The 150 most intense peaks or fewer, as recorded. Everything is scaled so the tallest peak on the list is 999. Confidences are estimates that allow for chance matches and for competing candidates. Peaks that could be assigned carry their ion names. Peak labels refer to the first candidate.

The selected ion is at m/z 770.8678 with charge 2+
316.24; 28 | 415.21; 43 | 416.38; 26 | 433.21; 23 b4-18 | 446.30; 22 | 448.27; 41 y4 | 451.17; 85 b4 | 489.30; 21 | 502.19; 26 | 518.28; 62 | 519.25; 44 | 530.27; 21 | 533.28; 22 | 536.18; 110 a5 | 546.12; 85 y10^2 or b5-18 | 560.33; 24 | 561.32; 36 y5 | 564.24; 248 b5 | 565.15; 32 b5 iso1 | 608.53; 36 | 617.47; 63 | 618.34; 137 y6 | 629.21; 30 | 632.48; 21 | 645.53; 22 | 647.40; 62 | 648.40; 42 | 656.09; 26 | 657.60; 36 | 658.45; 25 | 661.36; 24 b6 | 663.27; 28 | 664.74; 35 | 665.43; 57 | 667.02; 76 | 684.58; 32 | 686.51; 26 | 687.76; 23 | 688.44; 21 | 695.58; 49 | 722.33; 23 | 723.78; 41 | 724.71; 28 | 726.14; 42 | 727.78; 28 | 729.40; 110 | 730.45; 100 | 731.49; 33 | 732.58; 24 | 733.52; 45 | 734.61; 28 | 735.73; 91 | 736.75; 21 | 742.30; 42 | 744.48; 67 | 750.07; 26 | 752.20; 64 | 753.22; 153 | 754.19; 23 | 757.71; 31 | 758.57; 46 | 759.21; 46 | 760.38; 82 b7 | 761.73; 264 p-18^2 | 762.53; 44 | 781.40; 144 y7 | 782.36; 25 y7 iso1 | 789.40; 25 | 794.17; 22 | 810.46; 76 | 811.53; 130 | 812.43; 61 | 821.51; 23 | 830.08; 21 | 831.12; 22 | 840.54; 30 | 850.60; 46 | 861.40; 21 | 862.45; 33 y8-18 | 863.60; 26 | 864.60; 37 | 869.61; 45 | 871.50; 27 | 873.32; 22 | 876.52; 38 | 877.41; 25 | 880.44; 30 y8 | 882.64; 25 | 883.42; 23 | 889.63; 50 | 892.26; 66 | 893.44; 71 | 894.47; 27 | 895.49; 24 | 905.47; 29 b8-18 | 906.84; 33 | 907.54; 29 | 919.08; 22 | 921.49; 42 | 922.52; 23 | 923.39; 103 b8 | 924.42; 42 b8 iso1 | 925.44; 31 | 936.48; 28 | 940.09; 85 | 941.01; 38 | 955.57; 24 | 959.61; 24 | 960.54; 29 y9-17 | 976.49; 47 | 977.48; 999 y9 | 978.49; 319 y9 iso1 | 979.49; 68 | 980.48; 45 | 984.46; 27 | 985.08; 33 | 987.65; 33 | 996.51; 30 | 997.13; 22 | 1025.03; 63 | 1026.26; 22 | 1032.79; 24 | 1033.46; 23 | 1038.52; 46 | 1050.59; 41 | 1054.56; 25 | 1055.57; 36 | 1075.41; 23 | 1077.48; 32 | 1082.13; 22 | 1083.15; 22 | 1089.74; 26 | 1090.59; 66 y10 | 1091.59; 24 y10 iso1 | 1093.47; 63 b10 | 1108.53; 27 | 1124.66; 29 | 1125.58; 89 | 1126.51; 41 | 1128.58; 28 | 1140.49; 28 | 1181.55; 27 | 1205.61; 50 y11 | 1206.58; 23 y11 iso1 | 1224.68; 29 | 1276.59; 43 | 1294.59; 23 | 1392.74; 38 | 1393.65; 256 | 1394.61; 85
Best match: DGYDLPVYGLDTGR [99%]
Modified residues: none | Calculated monoisotopic mass: 1539.7205 Da | Matched intensity: 39% | Cleavages seen: 8 of 13

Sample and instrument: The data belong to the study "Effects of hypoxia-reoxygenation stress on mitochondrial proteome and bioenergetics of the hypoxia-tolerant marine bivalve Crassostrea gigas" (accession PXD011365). The sample comes from Magallana gigas. Sample details: material: gill mitochondria; extract: phosphoprotein-enriched mitochondrial proteins. The digestion used trypsin. Low-resolution MS/MS; allow 0.5 m/z on fragment masses.